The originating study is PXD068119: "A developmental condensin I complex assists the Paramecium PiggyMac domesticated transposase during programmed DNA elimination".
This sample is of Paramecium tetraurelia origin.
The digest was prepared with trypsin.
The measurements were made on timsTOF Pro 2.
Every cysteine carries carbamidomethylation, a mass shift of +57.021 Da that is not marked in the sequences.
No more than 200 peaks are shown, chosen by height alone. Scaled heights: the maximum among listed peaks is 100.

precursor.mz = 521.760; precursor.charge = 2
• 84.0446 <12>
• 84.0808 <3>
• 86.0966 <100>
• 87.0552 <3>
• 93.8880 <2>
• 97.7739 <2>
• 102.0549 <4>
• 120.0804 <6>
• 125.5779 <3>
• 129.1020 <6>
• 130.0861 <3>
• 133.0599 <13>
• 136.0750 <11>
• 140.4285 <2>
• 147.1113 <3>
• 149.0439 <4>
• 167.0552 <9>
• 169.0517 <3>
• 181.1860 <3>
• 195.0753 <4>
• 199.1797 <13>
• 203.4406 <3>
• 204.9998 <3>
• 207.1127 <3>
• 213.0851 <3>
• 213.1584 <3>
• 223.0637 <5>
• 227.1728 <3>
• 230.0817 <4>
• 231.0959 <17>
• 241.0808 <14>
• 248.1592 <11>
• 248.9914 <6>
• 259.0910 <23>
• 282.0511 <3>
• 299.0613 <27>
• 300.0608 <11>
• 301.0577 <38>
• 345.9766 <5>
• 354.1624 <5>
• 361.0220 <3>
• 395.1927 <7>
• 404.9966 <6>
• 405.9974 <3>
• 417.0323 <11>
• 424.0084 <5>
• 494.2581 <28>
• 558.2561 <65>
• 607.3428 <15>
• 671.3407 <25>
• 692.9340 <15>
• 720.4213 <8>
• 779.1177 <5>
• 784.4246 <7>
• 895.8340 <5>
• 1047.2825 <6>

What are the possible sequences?
EELIYM[+15.9949]TK
Match confidence: confident

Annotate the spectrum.
86.0966,Imm-L/I
558.2561,y4
494.2581,y4-64
671.3407,y5
259.0910,b2
231.0959,a2
607.3428,y5-64
241.0808,b2-18
199.1797,int LI-28
84.0446,Imm-E-18
136.0750,Imm-Y
248.1592,y2
720.4213,y6-64
784.4246,y6
395.1927,y3
129.1020,y1-18
354.1624,b3-18
102.0549,a1
147.1113,y1
227.1728,int LI
130.0861,y1-17
84.0808,Imm-K-17